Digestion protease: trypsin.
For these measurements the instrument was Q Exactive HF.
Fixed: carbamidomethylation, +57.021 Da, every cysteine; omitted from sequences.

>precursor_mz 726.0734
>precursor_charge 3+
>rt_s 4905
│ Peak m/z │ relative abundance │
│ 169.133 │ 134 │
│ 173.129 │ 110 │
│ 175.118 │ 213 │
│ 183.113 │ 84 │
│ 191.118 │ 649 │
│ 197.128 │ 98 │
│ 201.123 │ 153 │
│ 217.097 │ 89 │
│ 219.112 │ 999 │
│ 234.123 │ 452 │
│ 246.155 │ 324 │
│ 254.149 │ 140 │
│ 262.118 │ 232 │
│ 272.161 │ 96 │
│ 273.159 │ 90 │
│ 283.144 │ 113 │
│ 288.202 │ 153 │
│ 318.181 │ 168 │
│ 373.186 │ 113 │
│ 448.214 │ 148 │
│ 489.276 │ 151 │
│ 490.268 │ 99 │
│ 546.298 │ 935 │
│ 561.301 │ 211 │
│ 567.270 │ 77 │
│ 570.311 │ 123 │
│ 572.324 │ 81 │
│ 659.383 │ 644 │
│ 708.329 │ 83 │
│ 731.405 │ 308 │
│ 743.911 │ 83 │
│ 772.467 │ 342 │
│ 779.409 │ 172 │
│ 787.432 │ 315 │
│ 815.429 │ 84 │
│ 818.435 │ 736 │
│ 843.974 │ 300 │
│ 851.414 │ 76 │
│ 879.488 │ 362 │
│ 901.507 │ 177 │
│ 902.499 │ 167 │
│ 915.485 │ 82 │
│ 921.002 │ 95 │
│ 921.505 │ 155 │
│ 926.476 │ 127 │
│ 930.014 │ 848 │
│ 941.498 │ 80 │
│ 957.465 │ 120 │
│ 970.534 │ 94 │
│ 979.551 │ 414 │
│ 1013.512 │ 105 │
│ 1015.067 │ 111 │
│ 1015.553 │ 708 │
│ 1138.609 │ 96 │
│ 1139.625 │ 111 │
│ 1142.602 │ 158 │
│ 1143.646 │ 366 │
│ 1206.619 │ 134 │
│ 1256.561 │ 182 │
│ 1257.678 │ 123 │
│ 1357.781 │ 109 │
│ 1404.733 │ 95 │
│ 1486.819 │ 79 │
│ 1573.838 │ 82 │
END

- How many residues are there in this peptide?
  A total of 20 residues.

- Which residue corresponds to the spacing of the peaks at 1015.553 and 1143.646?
  The two peaks differ by 128.093; this matches lysine (K), residue mass 128.095.

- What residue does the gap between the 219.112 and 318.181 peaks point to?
  A difference of 99.069 is observed; it matches valine (V), residue mass 99.068.

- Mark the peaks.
  175.118: y1 +R, 288.202: y2 +I, 489.276: y4 +SN, 546.298: y5 +G, 659.383: y6 +I, 772.467: y7 +L, 901.507: y8 +E, 1015.553: y9 +N, 1143.646: y10 +K, 572.324: y10(2+), 1357.781: y12 +TL, 1486.819: y13 +E, 743.911: y13(2+), 1573.838: y14 +S, 787.432: y14(2+), 843.974: y15(2+) +L, 879.488: y16(2+) +A, 930.014: y17(2+) +T, 979.551: y18(2+) +V, 1015.067: y19(2+) +A, 219.112: b2 +FA, 318.181: b3 +V, 490.268: b5 +TA, 1404.733: b13, 921.002: y17-H2O(2+), 921.505: y17-NH3(2+), 970.534: y18-H2O(2+), 1257.678: b12-H2O, 191.118: a2, 173.129: int. VT-CO, 183.113: int. VT-H2O, 201.123: int. VT, 254.149: int. AVT-H2O, 272.161: int. AVT

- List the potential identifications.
  FAVTALSETLKNELIGSNIR 99%

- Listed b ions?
  b2, b3, b5 and b13.

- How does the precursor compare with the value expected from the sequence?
  We calculate m/z 726.0706, so the error is +3.9 ppm.

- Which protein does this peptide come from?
  Uncharacterized protein (A0A7M7GCZ7), residues 429 to 448.